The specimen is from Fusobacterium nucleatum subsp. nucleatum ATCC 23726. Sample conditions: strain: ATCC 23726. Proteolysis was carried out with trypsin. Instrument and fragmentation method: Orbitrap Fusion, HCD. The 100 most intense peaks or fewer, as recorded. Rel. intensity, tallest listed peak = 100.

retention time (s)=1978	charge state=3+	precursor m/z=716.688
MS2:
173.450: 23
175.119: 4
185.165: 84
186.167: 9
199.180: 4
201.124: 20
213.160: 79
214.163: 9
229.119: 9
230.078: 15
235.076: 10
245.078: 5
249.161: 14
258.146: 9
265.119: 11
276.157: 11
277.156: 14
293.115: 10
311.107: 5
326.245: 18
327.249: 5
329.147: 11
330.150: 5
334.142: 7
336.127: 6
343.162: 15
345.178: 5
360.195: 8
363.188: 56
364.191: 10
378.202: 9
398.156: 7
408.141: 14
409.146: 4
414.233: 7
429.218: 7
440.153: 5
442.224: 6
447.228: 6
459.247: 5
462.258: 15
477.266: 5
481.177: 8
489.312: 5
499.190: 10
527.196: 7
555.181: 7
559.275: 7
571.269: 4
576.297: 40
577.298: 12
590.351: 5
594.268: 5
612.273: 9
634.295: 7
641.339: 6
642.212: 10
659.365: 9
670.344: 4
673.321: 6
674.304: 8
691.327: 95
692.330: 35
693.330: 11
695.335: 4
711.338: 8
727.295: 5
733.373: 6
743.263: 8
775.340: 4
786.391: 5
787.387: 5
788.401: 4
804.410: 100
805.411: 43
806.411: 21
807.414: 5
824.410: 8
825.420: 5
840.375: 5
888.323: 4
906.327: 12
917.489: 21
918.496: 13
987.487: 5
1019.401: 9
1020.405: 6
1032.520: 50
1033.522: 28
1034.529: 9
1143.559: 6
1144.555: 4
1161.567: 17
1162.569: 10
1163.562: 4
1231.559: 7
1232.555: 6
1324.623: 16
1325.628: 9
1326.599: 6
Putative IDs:
1. IVIYTSM[+15.9949]YEDIIDNVSEK (99%)
Modifications: oxidation on M7 | Theoretical neutral mass: 2147.0344 Da | Explained intensity: 83% | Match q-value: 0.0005 | Source protein: ABC transporter, solute-binding protein (HMPREF0397_0121, D5RA86) | Position in protein: 43-60 | Organism: Fusobacterium nucleatum | Observed mass: 2147.042 Da
Interpreted peaks:
* 185.165 = a2
* 186.167 = a2 isotope
* 201.124 = internal DI-CO
* 213.160 = b2
* 214.163 = b2 isotope
* 229.119 = internal DI
* 230.078 = internal DN
* 235.076 = internal SM[+15.9949]
* 245.078 = internal ED
* 249.161 = internal IY-CO
* 258.146 = y2-H2O
* 265.119 = internal YT
* 276.157 = y2
* 277.156 = internal IY
* 293.115 = internal YE
* 311.107 = internal M[+15.9949]Y
* 326.245 = b3
* 327.249 = b3 isotope
* 329.147 = internal DNV
* 330.150 = internal DNV isotope
* 343.162 = internal IDN
* 345.178 = y3-H2O
* 360.195 = internal IYT-H2O
* 363.188 = y3
* 364.191 = y3 isotope
* 378.202 = internal IYT
* 408.141 = internal YED
* 409.146 = internal YED isotope
* 440.153 = internal M[+15.9949]YE
* 459.247 = y8^2
* 462.258 = y4
* 489.312 = b4
* 499.190 = internal YTSM[+15.9949]
* 559.275 = y5-NH3
* 576.297 = y5
* 577.298 = y5 isotope
* 590.351 = b5
* 659.365 = b6-H2O
* 673.321 = y6-H2O
* 674.304 = y6-NH3
* 691.327 = y6
* 692.330 = y6 isotope
* 693.330 = y6 2nd isotope
* 786.391 = y7-H2O
* 787.387 = y7-H2O isotope
* 804.410 = y7
* 805.411 = y7 isotope
* 806.411 = y7 2nd isotope
* 807.414 = y7 3rd isotope
* 824.410 = b7
* 825.420 = b7 isotope
* 917.489 = y8
* 918.496 = y8 isotope
* 987.487 = b8
* 1032.520 = y9
* 1033.522 = y9 isotope
* 1034.529 = y9 2nd isotope
* 1143.559 = y10-H2O
* 1144.555 = y10-H2O isotope
* 1161.567 = y10
* 1162.569 = y10 isotope
* 1231.559 = b10
* 1232.555 = b10 isotope
* 1324.623 = y11
* 1325.628 = y11 isotope